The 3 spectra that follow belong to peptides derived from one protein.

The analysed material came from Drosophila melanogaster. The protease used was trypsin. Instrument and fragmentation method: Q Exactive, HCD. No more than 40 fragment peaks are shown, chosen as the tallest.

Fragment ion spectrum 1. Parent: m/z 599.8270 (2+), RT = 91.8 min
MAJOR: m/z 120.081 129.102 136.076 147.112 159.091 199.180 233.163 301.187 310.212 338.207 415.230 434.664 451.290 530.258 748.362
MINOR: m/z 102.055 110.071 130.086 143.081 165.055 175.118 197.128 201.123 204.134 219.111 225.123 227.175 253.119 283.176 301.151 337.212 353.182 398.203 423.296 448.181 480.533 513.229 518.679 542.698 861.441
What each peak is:
ion	m/z
Imm-F	120.081
y1-H2O	129.102
y1-NH3	130.086
y1	147.112
a2	197.128
internal LL-CO	199.180
y2	204.134
internal FA	219.111
b2	225.123
internal LL	227.175
y3-H2O	283.176
y6 2+	301.151
y3	301.187
a3	310.212
b3	338.207
y4-NH3	398.203
y4	415.230
a4	423.296
internal FADN	448.181
b4	451.290
y5-NH3	513.229
y5	530.258
y7	748.362
y8	861.441
First choice: [-17.0265]-QLLLFADNPGK
Probability correct: 99%

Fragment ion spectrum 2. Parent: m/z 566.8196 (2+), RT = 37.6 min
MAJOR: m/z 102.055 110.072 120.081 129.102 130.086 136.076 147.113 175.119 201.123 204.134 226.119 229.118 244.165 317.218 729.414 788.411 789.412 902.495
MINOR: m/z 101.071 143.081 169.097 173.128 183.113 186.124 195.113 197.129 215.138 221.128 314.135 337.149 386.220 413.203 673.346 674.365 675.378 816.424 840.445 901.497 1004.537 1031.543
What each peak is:
ion	m/z
Imm-Q	101.071
Imm-F	120.081
y1-H2O	129.102
y1-NH3	130.086
y1	147.113
y2-H2O	186.124
y2	204.134
internal PDT	314.135
y3	317.218
b3-H2O	386.220
internal PDTV	413.203
y7	729.414
b7	816.424
y8-NH3	840.445
y9	1004.537
First choice: KFQPDTVLGK
Probability correct: 99%

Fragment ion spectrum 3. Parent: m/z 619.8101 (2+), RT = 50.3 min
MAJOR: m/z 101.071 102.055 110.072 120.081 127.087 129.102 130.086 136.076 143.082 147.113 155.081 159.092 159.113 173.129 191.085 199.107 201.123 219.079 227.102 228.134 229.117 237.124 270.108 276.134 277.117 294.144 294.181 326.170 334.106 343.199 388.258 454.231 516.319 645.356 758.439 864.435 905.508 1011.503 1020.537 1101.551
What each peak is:
ion	m/z
Imm-Q	101.071
Imm-E	102.055
Imm-F	120.081
y1-H2O	129.102
y1-NH3	130.086
y1	147.113
b2-CH4SO	155.081
a2	191.085
b2	219.079
b3-CH4SO	270.108
b3	334.106
y3	388.258
y4	516.319
y5	645.356
y6	758.439
y7	905.508
y8	1020.537
First choice: M[+15.9949]ADFIEQQIK
Probability correct: 99%

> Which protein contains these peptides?
RE65257p (kin17, Q8SXR2).

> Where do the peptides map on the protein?
QLLLFADNPGK (53-63), MADFIEQQIK (169-178), KFQPDTVLGK (214-223).

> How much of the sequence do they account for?
Coverage = 31/390 residues = 8%.